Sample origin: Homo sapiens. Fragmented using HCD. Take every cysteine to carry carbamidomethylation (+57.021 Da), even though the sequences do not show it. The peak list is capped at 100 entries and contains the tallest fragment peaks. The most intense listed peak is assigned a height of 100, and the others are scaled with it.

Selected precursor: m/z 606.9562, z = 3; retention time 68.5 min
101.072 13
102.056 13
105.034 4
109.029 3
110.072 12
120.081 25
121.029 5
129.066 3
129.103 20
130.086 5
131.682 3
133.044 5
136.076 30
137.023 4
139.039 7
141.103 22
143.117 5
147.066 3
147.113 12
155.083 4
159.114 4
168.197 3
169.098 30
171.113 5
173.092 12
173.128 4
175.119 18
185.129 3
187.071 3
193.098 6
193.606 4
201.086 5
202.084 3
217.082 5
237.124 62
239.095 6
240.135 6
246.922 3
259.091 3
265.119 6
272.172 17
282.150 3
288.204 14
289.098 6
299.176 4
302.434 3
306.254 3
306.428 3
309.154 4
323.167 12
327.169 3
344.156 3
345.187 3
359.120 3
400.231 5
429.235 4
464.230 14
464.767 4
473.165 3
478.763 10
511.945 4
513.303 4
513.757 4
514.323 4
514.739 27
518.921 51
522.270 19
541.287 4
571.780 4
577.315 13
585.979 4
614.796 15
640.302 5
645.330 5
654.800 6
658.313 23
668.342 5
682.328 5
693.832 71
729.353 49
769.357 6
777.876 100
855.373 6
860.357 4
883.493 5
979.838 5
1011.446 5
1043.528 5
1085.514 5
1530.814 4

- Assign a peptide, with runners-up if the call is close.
  TYPAASSLPNGDCGRPR - secure

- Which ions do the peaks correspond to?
  133.044 is immonium C(cam) | 136.076 is immonium Y | 141.103 is PA-CO internal | 169.098 is PA internal | 175.119 is y1 | 237.124 is a2 | 240.135 is PAA internal | 265.119 is b2 | 272.172 is y2 | 323.167 is y5++ | 327.169 is PAAS internal | 514.739 is y9++ | 518.921 is y15+++ | 614.796 is y11++ | 645.330 is y5 | 658.313 is y12++ | 693.832 is y13++ | 729.353 is y14++ | 769.357 is y15-NH3++ | 777.876 is y15++ | 1011.446 is y9-NH3